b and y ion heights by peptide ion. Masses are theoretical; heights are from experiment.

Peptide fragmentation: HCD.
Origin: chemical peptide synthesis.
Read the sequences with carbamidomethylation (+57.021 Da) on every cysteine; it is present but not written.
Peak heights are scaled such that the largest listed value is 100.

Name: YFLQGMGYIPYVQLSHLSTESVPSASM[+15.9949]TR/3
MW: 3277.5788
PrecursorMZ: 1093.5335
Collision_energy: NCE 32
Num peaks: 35
175.119 10 y1
311.139 100 b2
383.182 3 y7^2+
424.223 22 b3
510.234 7 y4
552.282 8 b4
609.303 7 b5
668.303 5 y6
740.344 3 b6
765.356 77 y7
797.365 3 b7
803.380 2 y15^2+
859.923 2 y16^2+
864.424 6 y8
923.952 5 y17^2+
951.456 12 y9
960.428 7 b8
973.486 6 y18^2+
1073.512 5 b9
1080.499 7 y10
1103.544 97 y20^2+
1160.086 20 y21^2+
1181.547 9 y11
1241.618 6 y22^2+
1268.579 25 y12
1270.129 19 y23^2+
1333.629 5 b11
1335.649 6 y24^2+
1364.159 13 y25^2+
1381.663 13 y13
1428.699 6 b26^2+
1518.722 10 y14
1605.754 12 y15
1718.838 7 y16
1846.896 5 y17

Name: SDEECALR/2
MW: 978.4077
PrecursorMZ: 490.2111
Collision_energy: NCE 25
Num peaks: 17
175.119 28 y1
203.066 79 b2
260.139 5 y4^2+
288.203 23 y2
324.660 1 y5^2+
332.109 28 b3
359.240 36 y3
389.182 10 y6^2+
446.695 11 y7^2+
461.151 11 b4
519.271 83 y4
621.182 3 b5
648.313 77 y5
692.219 4 b6
777.356 100 y6
805.303 2 b7
892.383 13 y7

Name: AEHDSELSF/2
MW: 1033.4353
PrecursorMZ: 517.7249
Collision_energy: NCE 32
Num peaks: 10
166.086 100 y1
201.087 2 b2
253.118 61 y2
335.127 2 b6^2+
338.146 14 b3
453.173 21 b4
540.205 11 b5
669.247 66 b6
782.332 37 b7
869.364 14 b8

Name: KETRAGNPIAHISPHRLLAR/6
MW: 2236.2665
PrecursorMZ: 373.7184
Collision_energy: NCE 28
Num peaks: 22
175.119 9 y1
246.156 3 y2
258.150 1 b4^2+
288.184 4 y7^3+
314.716 3 y5^2+
322.180 16 b6^2+
359.240 2 y3
379.201 70 b7^2+
383.246 10 y6^2+
400.576 62 y10^3+
424.255 46 y11^3+
427.728 13 b8^2+
431.772 35 y7^2+
461.949 7 y12^3+
472.324 5 y4
475.288 72 y8^2+
494.300 8 y13^3+
531.830 100 y9^2+
600.360 10 y10^2+
635.878 7 y11^2+
643.352 2 b6
757.395 4 b7

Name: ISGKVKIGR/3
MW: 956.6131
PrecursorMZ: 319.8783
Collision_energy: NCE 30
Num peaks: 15
175.119 20 y1
201.123 4 b2
232.140 21 y2
237.163 1 y4^2+
286.698 2 y5^2+
345.224 40 y3
350.745 22 y6^2+
379.256 29 y7^2+
386.240 2 b4
422.772 100 y8^2+
473.319 100 y4
572.388 89 y5
613.403 2 b6
700.483 4 y6
757.504 1 y7

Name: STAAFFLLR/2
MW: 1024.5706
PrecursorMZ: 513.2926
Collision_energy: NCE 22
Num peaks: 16
175.119 7 y1
189.087 45 b2
260.124 20 b3
288.203 10 y2
331.161 31 b4
348.216 7 y5^2+
401.287 12 y3
419.253 10 y7^2+
469.777 6 y8^2+
478.230 10 b5
548.355 50 y4
625.298 3 b6
695.424 79 y5
738.382 2 b7
766.461 59 y6
837.498 100 y7

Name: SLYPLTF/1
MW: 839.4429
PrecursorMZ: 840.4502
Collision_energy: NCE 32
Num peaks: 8
166.086 11 y1
201.123 29 b2
267.134 100 y2
364.187 19 b3
380.218 12 y3
461.239 16 b4
477.271 98 y4
640.334 18 y5

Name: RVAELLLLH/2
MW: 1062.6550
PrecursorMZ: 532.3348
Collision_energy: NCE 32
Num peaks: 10
156.077 100 y1
269.161 19 y2
341.716 2 b6^2+
382.245 2 y3
398.258 1 b7^2+
456.257 4 b4
569.341 10 b5
682.425 28 b6
795.509 50 b7
908.593 55 b8

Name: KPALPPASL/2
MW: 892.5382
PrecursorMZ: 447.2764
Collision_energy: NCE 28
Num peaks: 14
132.102 83 y1
219.134 95 y2
226.155 20 b2
254.168 22 b5^2+
302.694 11 b6^2+
338.213 7 b7^2+
381.729 10 b8^2+
387.224 12 y4
410.276 83 b4
484.277 70 y5
507.329 31 b5
597.361 5 y6
675.419 100 b7
762.451 60 b8

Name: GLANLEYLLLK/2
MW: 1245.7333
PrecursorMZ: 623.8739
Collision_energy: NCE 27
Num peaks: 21
147.113 20 y1
171.113 72 b2
242.150 27 b3
260.197 45 y2
356.193 14 b4
373.281 31 y3
446.281 4 y7^2+
469.277 14 b5
486.365 16 y4
503.303 5 y8^2+
538.821 8 y9^2+
598.320 3 b6
649.428 48 y5
761.383 2 b7
778.471 100 y6
874.467 6 b8
891.555 55 y7
987.551 7 b9
1005.598 62 y8
1076.635 75 y9
1100.635 2 b10

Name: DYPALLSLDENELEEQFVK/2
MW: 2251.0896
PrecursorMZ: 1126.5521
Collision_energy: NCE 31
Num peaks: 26
147.113 14 y1
246.181 14 y2
279.098 29 b2
376.150 53 b3
393.250 26 y3
447.187 91 b4
521.308 31 y4
560.271 72 b5
650.351 38 y5
673.356 28 b6
760.388 9 b7
779.393 33 y6
846.920 2 y14^2+
873.472 3 b8
892.477 24 y7
1021.520 16 y8
1117.541 3 b10
1135.563 23 y9
1264.606 26 y10
1360.627 3 b12
1379.633 62 y11
1492.717 37 y12
1579.749 100 y13
1692.833 43 y14
1805.917 10 y15
1876.954 4 y16